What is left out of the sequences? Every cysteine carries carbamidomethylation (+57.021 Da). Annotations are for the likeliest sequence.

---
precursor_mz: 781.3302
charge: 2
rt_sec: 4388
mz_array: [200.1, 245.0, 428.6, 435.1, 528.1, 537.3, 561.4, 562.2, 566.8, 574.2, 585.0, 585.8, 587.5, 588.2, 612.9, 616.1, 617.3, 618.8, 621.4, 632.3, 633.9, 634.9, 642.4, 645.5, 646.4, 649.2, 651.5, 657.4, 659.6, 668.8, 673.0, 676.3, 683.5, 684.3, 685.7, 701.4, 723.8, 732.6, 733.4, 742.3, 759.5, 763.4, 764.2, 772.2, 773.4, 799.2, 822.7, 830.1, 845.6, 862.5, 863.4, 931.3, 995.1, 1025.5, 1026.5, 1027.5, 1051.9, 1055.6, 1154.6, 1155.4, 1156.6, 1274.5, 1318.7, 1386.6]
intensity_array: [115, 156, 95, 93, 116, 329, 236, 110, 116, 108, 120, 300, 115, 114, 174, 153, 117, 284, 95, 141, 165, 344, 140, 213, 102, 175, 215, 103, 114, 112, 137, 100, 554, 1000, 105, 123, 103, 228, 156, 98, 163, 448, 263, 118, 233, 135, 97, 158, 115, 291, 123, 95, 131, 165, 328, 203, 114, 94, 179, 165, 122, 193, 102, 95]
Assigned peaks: 537.3 [b4], 561.4 [y5], 659.6 [y11 2+], 676.3 [y6], 763.4 [y7], 764.2 [y7 isotope], 862.5 [y8], 863.4 [y8 isotope], 1025.5 [y9], 1154.6 [y10], 1274.5 [a11]
ID: DEYEYVSDDGELK
ID confidence: 99%
Monoisotopic mass: 1560.6468 Da
Mass error: -0.6 ppm
Share of listed intensity explained: 21%
Backbone bonds with an ion: 7 of 12
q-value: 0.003
Protein: Lysine-specific demethylase PHF2 (PHF2, O75151)
Location: 675-687
Species: Homo sapiens
Measured neutral mass: 1560.646 Da
Order not fixed by the main ion series: D1-E2, D9-K13

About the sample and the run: Sample species: Homo sapiens. Enzyme used for proteolysis: trypsin. Peptides were fragmented with CID and the spectra were recorded on Orbitrap Fusion. Fragment tolerance: 0.5 m/z.